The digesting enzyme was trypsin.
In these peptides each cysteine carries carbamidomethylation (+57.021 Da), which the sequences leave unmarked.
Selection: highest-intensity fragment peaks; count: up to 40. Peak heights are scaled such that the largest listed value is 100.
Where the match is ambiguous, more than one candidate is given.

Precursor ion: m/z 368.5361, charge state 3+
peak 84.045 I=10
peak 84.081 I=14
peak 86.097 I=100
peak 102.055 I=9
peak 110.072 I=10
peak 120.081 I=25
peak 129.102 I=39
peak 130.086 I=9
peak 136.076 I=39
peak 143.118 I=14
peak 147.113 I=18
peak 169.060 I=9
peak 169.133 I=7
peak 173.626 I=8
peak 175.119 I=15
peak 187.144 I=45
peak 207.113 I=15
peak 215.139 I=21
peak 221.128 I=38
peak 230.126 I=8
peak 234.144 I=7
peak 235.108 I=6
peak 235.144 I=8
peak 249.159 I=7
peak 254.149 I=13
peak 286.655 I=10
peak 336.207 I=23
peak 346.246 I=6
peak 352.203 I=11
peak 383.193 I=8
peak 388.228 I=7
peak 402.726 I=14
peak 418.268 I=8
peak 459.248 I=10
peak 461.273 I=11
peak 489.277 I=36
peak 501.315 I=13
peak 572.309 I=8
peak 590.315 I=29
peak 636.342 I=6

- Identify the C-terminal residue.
  Lysine, i.e. K.

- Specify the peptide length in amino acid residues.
  The peptide is 10 residues long.

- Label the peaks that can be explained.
  147.113 y1
346.246 y3
173.626 y3^2
461.273 y4
590.315 y5
352.203 y6^2
402.726 y7^2
129.102 y1-18
130.086 y1-17
572.309 y5-18
286.655 y5-18^2
169.060 b2-18
383.193 b4-18
102.055 a1
84.045 Imm-E-18
84.081 Imm-K-17
86.097 Imm-L/I

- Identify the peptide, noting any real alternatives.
  1. EGITLEDAKK (confidence 99%)